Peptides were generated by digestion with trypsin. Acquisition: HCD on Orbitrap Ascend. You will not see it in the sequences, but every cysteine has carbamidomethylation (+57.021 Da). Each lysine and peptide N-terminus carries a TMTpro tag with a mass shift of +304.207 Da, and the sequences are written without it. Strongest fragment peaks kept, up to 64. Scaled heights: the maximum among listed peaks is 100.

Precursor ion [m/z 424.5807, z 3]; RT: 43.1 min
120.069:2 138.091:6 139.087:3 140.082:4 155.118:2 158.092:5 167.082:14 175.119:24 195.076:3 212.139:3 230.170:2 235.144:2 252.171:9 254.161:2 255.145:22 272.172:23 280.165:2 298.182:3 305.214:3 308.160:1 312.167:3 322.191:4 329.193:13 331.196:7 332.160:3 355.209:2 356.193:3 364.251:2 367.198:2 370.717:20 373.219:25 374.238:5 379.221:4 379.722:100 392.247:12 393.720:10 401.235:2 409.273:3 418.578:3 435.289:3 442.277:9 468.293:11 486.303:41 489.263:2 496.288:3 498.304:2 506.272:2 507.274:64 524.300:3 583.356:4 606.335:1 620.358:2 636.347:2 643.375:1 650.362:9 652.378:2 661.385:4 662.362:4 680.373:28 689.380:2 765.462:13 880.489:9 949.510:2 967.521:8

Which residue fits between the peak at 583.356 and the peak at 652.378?
Gap: 69.022 | Match: serine (S) with dehydration | Residue mass: 69.021

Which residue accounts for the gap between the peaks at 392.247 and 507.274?
The interval measures 115.027 and matches aspartate (D), residue mass 115.027.

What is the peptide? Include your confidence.
1. SDIS[-18.0106]PLTPR, 90%

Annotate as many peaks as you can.
507.274: b(2)+ | 486.303: y(4)+ | 373.219: y(3)+ | 175.119: y(1)+ | 272.172: y(2)+ | 255.145: y(2)-NH3+ | 167.082: internal-S[-18.0106]P | 765.462: y(7)+ | 392.247: b(1)+ | 468.293: y(4)-H2O+ | 880.489: y(8)+ | 158.092: y(1)-NH3+ | 583.356: y(5)+ | 661.385: a(4)+ | 139.087: internal-S[-18.0106]P-CO | 305.214: tag ion | 356.193: y(3)-NH3+ | 418.578: precursor-H2O+++ | 489.263: b(2)-H2O+ | 355.209: y(3)-H2O+ | 364.251: a(1)+ | 280.165: internal-IS[-18.0106]P | 254.161: y(2)-H2O+ | 620.358: b(3)+ | 689.380: b(4)+ | 652.378: y(6)+ | 235.144: y(4)-NH3++

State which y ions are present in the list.
y1, y2, y3, y4, y5, y6, y7 and y8.

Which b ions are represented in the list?
b1, b2, b3 and b4.